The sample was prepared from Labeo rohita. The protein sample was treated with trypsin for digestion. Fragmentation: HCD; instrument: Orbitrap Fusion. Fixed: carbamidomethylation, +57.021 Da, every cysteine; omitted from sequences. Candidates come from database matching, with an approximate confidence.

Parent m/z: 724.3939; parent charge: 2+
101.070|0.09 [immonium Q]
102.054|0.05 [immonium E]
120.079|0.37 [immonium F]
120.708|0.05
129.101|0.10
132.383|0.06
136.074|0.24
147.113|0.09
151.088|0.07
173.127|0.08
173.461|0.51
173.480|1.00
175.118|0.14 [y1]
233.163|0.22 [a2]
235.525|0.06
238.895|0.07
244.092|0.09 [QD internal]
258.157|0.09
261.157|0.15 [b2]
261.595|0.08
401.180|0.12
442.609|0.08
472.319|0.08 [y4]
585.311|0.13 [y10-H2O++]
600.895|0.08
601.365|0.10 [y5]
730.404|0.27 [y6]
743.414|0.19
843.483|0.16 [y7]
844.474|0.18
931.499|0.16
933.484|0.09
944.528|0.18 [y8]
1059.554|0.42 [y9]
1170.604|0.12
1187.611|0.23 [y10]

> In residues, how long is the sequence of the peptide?
12 residues.

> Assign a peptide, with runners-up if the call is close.
FLQDTIEEIALR (prob. 99%)

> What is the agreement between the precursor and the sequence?
Theoretical m/z = 724.3932, thus error = +1.0 ppm.